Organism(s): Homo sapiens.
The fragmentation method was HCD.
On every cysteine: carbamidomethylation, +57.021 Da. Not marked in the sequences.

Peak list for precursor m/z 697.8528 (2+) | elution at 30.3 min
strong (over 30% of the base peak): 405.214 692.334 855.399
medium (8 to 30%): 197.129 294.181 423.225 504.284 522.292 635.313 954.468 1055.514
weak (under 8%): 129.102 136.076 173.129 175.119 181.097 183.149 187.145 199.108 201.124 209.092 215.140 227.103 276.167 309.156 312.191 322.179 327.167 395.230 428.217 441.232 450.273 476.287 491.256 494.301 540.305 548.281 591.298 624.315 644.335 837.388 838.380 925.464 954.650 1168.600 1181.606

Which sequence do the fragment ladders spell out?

The precursor, m/z 697.8528 with charge state 2+, has neutral mass 1393.691 Da.

y ions: C-terminus first, starting mass water plus a proton (19.018):
y1 175.119: +156.101 = R
y2 276.167: +101.048 = T
y4 491.256: +215.089 = a gap that may be N + T, or Q + S (this step gives no order)
y5 548.281: +57.025 = G
y6 635.313: +87.032 = S
y7 692.334: +57.021 = G
y8 855.399: +163.065 = Y
y9 954.468: +99.069 = V
y10 1055.514: +101.046 = T
y11 1168.600: +113.086 = L/I
MH+ - last y ion: 226.10 = a gap that may be E + P (this step gives no order)

The b ladder begins at 1.007 (a proton) and is read from the N-terminus:
b2 227.103: +226.096 = a gap that may be E + P (this step gives no order)
b4 441.232: +214.129 = a gap that may be L/I + T (this step gives no order)
b5 540.305: +99.073 = V

The steps fix <gap 226.096>LTVYGSG<gap 215.089>TR, where a mass stands for residues that they leave open. L stands for leucine or isoleucine, which have the same mass.

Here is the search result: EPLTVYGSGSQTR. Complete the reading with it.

- EP: calculated 226.095, observed 226.096
- SQ: calculated 215.091, observed 215.089
Whole peptide: calculated 1393.684 Da, measured 1393.691.

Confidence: almost certain
Matched peaks:
mz,ion
175.119,y1
276.167,y2
491.256,y4
548.281,y5
635.313,y6
692.334,y7
855.399,y8
954.468,y9
1055.514,y10
1168.600,y11
227.103,b2
441.232,b4
540.305,b5
309.156,y6-18^2+
837.388,y8-18
209.092,b2-18
322.179,b3-18
423.225,b4-18
522.292,b5-18
199.108,a2
312.191,a3
173.129,int(TV-28)
187.145,int(LT-28)
197.129,int(LT-18)
201.124,int(TV)
215.140,int(LT)
136.076,imm. Y